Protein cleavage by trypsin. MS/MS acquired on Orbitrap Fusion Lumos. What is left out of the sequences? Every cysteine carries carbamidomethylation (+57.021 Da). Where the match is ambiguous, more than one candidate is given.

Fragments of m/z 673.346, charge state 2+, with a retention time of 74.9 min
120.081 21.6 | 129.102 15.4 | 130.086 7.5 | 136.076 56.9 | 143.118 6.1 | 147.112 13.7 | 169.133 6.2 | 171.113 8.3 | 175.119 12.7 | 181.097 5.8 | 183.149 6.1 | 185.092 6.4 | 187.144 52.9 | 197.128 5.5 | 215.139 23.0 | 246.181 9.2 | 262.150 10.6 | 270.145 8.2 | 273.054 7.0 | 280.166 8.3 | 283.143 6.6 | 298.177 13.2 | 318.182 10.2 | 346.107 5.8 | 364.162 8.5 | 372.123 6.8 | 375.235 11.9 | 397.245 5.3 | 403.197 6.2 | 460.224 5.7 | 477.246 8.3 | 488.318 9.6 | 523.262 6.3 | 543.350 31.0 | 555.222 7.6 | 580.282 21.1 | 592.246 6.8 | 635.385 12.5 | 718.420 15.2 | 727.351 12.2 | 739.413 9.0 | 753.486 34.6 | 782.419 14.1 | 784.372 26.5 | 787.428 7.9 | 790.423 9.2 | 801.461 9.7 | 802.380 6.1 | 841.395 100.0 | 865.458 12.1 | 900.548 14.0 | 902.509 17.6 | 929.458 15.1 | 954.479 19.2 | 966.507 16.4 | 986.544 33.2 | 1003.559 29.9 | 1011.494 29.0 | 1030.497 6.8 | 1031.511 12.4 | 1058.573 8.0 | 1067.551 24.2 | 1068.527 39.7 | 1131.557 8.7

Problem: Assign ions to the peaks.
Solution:
187.144,a2
1067.551,y9-CH4SO
215.139,b2
120.081,immonium F
966.507,y8-CH4SO
718.420,y6-CH4SO
929.458,y7
782.419,y6
298.177,b3-H2O
175.119,y1
635.385,y5
865.458,y7-CH4SO
375.235,y3
262.150,y2
488.318,y4
1131.557,y9
1030.497,y8
197.128,b2-H2O

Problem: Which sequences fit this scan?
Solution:
#1 TLTTM[+15.9949]M[+15.9949]FILSR	99%

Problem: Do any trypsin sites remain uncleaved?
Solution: No site was missed.

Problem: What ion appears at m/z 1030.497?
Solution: That peak, m/z 1030.497, is y8: the last 8 residues (TMMFILSR), charge 1+.

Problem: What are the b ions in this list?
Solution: b2.

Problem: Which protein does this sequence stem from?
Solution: Uncharacterized protein (g.14810, A0A1B6EMM2, Cuerna arida), residues 40 to 50.